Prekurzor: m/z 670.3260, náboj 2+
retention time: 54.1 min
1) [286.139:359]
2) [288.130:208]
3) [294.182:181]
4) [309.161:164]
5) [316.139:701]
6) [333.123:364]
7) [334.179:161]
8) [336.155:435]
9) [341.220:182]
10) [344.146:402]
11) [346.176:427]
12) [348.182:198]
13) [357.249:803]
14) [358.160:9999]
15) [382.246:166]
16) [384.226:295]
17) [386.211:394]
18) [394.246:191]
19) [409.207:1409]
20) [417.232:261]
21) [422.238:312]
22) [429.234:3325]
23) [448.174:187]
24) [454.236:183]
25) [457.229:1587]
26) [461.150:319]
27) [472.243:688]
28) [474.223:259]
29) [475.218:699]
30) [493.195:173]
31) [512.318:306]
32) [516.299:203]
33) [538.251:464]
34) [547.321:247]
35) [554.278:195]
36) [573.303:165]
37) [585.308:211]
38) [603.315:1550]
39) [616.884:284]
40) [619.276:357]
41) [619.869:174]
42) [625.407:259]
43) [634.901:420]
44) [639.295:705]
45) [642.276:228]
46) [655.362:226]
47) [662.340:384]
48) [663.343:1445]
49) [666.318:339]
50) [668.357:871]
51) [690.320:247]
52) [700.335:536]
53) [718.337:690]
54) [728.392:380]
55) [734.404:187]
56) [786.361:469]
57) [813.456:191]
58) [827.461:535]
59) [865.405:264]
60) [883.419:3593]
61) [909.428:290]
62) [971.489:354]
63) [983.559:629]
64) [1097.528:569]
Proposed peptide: IEDVPFTEKDF - 99%
PTMs: none; Calculated mass: 1338.6343 Da; Precursor error: +2.3 ppm; Cleavages seen: 7 of 10; Species: Camelus dromedarius; Observed mass: 1338.637 Da
Interpreted peaks: EDV internal at 344.146 | PFT internal at 346.176 | b3 at 358.160 | y3 at 409.207 | a4 at 429.234 | b4 at 457.229 | PFTE internal at 475.218 | y4 at 538.251 | b5 at 554.278 | PFTEK internal at 603.315 | y5 at 639.295 | PFTEKD internal at 718.337 | y6 at 786.361 | y7-H2O at 865.405 | y7 at 883.419 | y9 at 1097.528

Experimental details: Sample species: Camelus dromedarius. Sample conditions: run type: fraction series; material: supraoptic nucleus; setting: winter; extract: aqueous 2,5-dihydroxybenzoic acid extract, C18 HPLC fraction. Note that the peptides were measured with no protease digestion. Data acquired on impact HD.